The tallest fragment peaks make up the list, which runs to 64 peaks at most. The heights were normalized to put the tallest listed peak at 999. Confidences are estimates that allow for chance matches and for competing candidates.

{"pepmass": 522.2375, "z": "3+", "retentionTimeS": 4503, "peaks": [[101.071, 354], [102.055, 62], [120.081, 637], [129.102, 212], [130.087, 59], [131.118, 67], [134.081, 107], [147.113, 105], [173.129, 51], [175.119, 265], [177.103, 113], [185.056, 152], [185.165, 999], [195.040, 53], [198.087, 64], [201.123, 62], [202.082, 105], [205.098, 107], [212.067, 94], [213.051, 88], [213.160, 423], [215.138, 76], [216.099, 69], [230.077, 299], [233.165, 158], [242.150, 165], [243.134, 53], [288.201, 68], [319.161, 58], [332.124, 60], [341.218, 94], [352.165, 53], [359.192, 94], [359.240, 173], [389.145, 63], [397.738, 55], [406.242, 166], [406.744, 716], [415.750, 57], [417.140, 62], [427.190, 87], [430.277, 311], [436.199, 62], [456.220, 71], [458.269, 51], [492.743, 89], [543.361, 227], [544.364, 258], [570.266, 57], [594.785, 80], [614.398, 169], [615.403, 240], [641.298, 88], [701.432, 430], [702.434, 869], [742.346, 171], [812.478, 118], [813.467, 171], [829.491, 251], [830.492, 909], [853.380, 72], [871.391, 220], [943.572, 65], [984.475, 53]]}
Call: DNFGFIETANHD[Carbamidomethyl]K (prob. 70%); alternatively DNFGFIETANH[Carbamidomethyl]DK (prob. 20%)
Source protein: Cold shock domain-containing protein E1 (CSDE1, O75534)
Residues: 528-540
Precursor neutral mass: 1563.691 Da
Fragment matches (top candidate):
102.06 imm(E)
120.08 imm(F)
129.10 y_1-H2O
130.09 y_1-NH3
147.11 y_1
202.08 a_2
212.07 b_2-H2O
213.05 b_2-NH3
230.08 b_2
319.16 y_2
352.17 int. FGF
417.14 b_4-NH3
427.19 y_7-H2O 2+
436.20 y_7 2+
456.22 y_3
492.74 y_8 2+
570.27 y_4
594.79 y_10 2+
641.30 y_5
742.35 y_6
853.38 y_7-H2O
871.39 y_7
984.48 y_8

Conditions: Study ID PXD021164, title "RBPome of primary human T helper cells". The sample analysed here came from Homo sapiens. Enzyme: trypsin. Acquired on Q Exactive HF with HCD.